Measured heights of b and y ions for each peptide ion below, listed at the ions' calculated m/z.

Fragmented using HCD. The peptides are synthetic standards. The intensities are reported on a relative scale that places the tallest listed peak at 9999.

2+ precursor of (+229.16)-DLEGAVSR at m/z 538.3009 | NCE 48
175.119 (9999) [y1] 262.151 (1800) [y2]
345.197 (8197) [b1] 361.219 (600) [y3]
432.257 (400) [y4] 458.281 (2900) [b2]
489.278 (3899) [y5] 587.324 (2600) [b3]
618.321 (800) [y6] 644.345 (7201) [b4]
715.382 (3899) [b5] 731.405 (3300) [y7]
814.451 (300) [b6]

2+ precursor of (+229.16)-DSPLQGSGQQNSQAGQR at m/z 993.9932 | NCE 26
175.119 (2199) [y1] 345.197 (9999) [b1]
360.199 (1500) [y3] 431.236 (1000) [y4]
432.229 (5600) [b2] 642.366 (2199) [b4]
760.370 (1000) [y7] 770.425 (3999) [b5]
778.382 (2099) [y15++] 821.898 (1500) [y16++]
888.428 (900) [y8] 914.478 (1100) [b7]
1073.508 (1999) [y10] 1099.558 (1400) [b9]
1160.540 (1000) [y11] 1217.562 (4799) [y12]
1227.617 (900) [b10] 1341.660 (800) [b11]
1345.620 (1899) [y13] 1555.757 (4499) [y15]
1556.750 (2600) [b13] 1642.789 (5297) [y16]

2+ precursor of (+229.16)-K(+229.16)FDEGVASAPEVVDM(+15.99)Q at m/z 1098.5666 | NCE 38
147.076 (1700) [y1] 294.112 (3999) [y2]
409.139 (1800) [y3] 508.207 (900) [y4]
587.428 (4099) [b1] 607.276 (400) [y5]
646.866 (9999) [b8++] 682.385 (7997) [b9++]
730.911 (700) [b10++] 734.497 (1100) [b2]
795.432 (5497) [b11++] 833.371 (900) [y7]
844.967 (1200) [b12++] 849.523 (6699) [b3]
894.501 (200) [b13++] 952.014 (800) [b14++]
978.566 (1999) [b4] 1035.588 (2900) [b5]
1134.656 (4099) [b6] 1205.693 (3501) [b7]
1292.725 (3798) [b8] 1363.762 (2600) [b9]
1589.858 (700) [b11] 1688.926 (200) [b12]

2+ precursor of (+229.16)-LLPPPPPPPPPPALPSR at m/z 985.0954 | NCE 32
175.119 (400) [y1] 343.254 (9999) [b1]
359.204 (400) [y3] 417.745 (2500) [y8++]
456.338 (8798) [b2] 466.272 (3899) [y9++]
472.288 (200) [y4] 514.798 (4799) [y10++]
553.391 (1999) [b3] 563.324 (4699) [y11++]
611.851 (3200) [y12++] 640.378 (600) [y6]
650.444 (200) [b4] 660.377 (2600) [y13++]
708.904 (1100) [y14++] 737.430 (1100) [y7]
757.430 (800) [y15++] 834.483 (2300) [y8]
931.536 (3401) [y9] 1028.589 (4499) [y10]
1125.641 (5497) [y11] 1222.694 (4799) [y12]
1319.747 (6401) [y13] 1416.800 (4099) [y14]
1513.853 (6098) [y15] 1626.937 (700) [y16]

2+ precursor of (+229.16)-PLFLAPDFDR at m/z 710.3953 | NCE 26
175.119 (6298) [y1] 290.146 (300) [y2]
327.223 (100) [b1] 437.214 (9999) [y3]
440.307 (2199) [b2] 587.375 (2500) [b3]
649.294 (1800) [y5] 700.460 (3100) [b4]
720.331 (2099) [y6] 771.497 (4899) [b5]
833.415 (1899) [y7] 980.484 (2199) [y8]
983.576 (8197) [b7] 1093.568 (700) [y9]
1130.645 (500) [b8] 1245.672 (4599) [b9]

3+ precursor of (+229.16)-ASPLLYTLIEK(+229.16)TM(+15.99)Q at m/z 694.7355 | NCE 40
147.076 (800) [y1] 294.112 (800) [y2]
301.207 (1200) [b1] 388.239 (3300) [b2]
395.159 (500) [y3] 485.292 (300) [b3]
598.376 (9999) [b4] 711.460 (9198) [b5]
752.417 (700) [y4] 799.457 (500) [y11++]
844.524 (300) [b11++] 874.524 (1400) [b6]
881.460 (900) [y5] 975.571 (1000) [b7]
994.544 (600) [y6] 1088.655 (300) [b8]
1107.628 (100) [y7]

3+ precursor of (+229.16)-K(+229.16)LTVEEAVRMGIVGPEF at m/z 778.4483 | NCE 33
166.086 (2200) [y1] 294.218 (999) [b1++]
295.129 (400) [y2] 350.760 (1200) [b2++]
392.182 (3997) [y3] 401.284 (4399) [b3++]
449.203 (3598) [y4] 450.818 (1999) [b4++]
515.339 (2998) [b5++] 548.271 (1200) [y5]
579.860 (2998) [b6++] 587.428 (600) [b1]
615.379 (1999) [b7++] 664.913 (1399) [b8++]
742.964 (1200) [b9++] 808.484 (400) [b10++]
836.995 (2599) [b11++] 893.537 (8595) [b12++]
943.071 (9999) [b13++] 971.582 (9399) [b14++]
1005.519 (800) [y9] 1084.629 (1799) [b16++]
1104.587 (600) [y10] 1175.624 (800) [y11]
1304.667 (999) [y12] 1433.709 (600) [y13]

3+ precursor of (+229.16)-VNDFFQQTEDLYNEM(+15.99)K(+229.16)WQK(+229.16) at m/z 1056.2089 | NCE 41
329.239 (2099) [b1] 376.276 (1999) [y1]
443.282 (1500) [b2] 504.334 (1300) [y2]
524.339 (200) [y4++] 558.308 (9999) [b3]
690.414 (1100) [y3] 705.377 (3999) [b4]
852.445 (1999) [b5] 980.504 (1300) [b6]
1047.672 (200) [y4] 1108.562 (500) [b7]
1209.610 (100) [b8] 1453.680 (400) [b10]

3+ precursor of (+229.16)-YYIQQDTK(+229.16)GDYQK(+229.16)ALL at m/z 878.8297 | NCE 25
393.234 (1400) [b1] 556.297 (900) [b2]
669.381 (1400) [b3] 673.481 (500) [y4]
747.458 (400) [y9++] 749.919 (1800) [b8++]
778.430 (800) [b9++] 797.440 (4099) [b4]
797.982 (9999) [y10++] 801.540 (400) [y5]
835.943 (6601) [b10++] 919.525 (700) [y12++]
964.603 (3300) [y6] 981.504 (700) [b12++]
983.554 (1600) [y13++] 1040.096 (900) [y14++]
1040.525 (3999) [b6] 1121.628 (1999) [y15++]
1136.651 (700) [y8]

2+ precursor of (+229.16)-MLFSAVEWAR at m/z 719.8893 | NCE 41
175.119 (9999) [y1] 246.156 (1500) [y2]
361.211 (9501) [b1] 432.235 (5497) [y3]
474.295 (5698) [b2] 483.246 (100) [y8++]
561.278 (1000) [y4] 621.363 (3798) [b3]
660.346 (800) [y5] 708.395 (6298) [b4]
731.383 (1100) [y6] 779.432 (8598) [b5]
818.416 (2099) [y7] 878.501 (3701) [b6]
965.484 (2800) [y8] 1007.543 (4299) [b7]
1078.568 (3000) [y9] 1193.623 (200) [b8]